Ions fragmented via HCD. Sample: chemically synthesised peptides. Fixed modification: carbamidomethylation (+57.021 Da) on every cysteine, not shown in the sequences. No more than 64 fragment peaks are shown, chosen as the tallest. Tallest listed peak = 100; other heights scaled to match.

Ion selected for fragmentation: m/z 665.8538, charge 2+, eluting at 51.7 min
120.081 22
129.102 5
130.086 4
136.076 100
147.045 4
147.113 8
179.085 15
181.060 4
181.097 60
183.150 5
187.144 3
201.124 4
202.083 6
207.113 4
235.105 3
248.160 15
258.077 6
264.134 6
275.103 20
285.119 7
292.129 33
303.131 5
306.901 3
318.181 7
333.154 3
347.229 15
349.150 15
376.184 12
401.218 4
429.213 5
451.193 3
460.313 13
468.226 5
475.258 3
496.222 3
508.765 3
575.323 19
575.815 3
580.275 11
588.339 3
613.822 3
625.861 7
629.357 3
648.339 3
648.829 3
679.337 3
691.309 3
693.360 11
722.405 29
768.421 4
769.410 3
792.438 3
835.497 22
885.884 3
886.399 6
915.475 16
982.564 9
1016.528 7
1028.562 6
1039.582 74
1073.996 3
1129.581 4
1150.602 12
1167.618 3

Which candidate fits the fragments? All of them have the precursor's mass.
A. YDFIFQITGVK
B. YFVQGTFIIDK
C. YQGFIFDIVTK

Answer: C, YQGFIFDIVTK. Ion types: b and y; matched: 2 for A, 2 for B and 11 for C.

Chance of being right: 0.99
Ions assigned:
imm F	120.081
y1-18	129.102
y1-17	130.086
imm Y	136.076
y1	147.113
internal-VT	201.124
y2	248.160
a2	264.134
b2-17	275.103
b2	292.129
internal-GFI	318.181
internal-QGF	333.154
y3	347.229
b3	349.150
internal-IFD	376.184
y4	460.313
a4	468.226
internal-FDIV	475.258
b4	496.222
y10-18^2	575.323
y10-17^2	575.815
y6	722.405
y7	835.497
y8	982.564
y9	1039.582
y10-17	1150.602